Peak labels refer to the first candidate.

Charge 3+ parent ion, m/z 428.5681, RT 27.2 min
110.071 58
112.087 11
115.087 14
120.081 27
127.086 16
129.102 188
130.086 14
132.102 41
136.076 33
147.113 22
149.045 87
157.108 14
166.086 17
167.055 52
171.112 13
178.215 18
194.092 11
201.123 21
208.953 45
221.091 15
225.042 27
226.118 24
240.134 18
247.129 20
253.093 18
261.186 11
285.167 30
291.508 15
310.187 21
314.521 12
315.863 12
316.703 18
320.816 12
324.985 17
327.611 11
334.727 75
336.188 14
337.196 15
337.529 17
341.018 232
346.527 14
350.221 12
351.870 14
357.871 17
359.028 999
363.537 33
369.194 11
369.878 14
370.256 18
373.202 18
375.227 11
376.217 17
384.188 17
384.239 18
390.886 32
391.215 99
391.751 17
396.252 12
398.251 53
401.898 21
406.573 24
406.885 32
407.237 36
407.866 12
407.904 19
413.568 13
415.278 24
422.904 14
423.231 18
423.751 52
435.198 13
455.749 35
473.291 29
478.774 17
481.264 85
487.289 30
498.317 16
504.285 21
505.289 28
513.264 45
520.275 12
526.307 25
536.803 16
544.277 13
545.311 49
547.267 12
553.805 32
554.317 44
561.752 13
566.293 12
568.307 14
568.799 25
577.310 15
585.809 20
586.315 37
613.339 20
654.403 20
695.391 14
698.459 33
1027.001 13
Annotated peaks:
y1	132.10
y2	247.13
y3	384.19
b2	285.17
b3	398.25
b4	526.31
b5	654.40
y5-CH4SO	566.29
a3	370.26
a4	498.32
parent-CH4SO^3+	407.24
imm H	110.07
imm R-NH3	112.09
Potential peptides: {"RQLQKM(ox)VHDI": 0.90}
Modifications: oxidation on M6
Formula: C54H94N18O16S
Precursor mass error: +0.7 ppm
Intensity explained: 9%
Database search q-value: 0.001
Protein: B-cell linker protein (BLNK, Q8WV28)
Precursor neutral mass: 1282.682 Da
Order not fixed by the main ion series: R1-Q2, M6-V7

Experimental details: The specimen is from Homo sapiens. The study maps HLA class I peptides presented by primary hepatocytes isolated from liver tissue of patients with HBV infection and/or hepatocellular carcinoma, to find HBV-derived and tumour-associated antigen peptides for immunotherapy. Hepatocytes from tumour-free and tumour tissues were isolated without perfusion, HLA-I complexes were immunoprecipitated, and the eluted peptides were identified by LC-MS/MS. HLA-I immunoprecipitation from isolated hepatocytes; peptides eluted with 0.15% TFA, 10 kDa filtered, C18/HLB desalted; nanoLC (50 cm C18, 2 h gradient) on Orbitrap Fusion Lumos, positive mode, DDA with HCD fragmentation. Recorded for this sample: extract: HLA-I bound peptides (immunoprecipitation). Peptides analyzed as is, no protease digest. Instrument = Orbitrap Fusion Lumos; fragmentation = HCD.